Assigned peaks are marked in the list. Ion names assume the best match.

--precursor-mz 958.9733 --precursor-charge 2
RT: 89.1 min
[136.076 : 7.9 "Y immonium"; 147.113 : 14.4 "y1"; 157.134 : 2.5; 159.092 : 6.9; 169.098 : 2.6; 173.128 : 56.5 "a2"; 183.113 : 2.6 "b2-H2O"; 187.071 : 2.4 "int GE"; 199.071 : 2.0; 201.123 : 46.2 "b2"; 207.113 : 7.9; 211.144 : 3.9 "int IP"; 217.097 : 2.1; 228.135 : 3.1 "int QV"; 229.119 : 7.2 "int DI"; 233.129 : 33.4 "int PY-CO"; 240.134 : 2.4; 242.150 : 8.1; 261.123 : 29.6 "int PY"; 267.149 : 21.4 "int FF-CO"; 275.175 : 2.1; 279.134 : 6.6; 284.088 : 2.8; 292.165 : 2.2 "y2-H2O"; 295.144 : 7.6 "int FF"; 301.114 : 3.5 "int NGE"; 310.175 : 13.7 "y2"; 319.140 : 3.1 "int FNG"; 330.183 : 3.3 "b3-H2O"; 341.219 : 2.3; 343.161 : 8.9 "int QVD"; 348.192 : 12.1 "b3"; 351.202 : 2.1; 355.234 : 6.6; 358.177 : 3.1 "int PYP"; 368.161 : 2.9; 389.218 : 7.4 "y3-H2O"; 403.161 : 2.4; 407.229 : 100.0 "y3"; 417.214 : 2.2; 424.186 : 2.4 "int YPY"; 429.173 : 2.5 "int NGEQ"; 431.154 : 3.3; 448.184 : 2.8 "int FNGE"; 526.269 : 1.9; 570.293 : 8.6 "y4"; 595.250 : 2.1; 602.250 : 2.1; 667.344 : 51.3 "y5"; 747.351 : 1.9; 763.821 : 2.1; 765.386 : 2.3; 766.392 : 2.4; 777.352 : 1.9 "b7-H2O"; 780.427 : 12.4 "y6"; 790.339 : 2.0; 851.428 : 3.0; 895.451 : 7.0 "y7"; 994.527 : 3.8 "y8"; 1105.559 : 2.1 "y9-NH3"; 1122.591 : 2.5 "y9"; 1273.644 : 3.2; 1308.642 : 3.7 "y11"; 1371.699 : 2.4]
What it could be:
- TVFFNGEQVDIPYPYK	99%
Formula: C92H129N19O26; Theoretical neutral mass: 1915.9356 Da; Precursor error: -1.9 ppm; Matched intensity: 84%; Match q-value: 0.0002; Taxon: Saccharomyces cerevisiae; Neutral mass: 1915.932 Da; Peptide ends: one end was not made by the enzyme; Order not shown by the fragments: T1-V2, F4-N5, G6-E7

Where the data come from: The material is from Saccharomyces cerevisiae. Sample details: medium: YPD. Protease: trypsin. Instrument for these spectra: Q Exactive HF.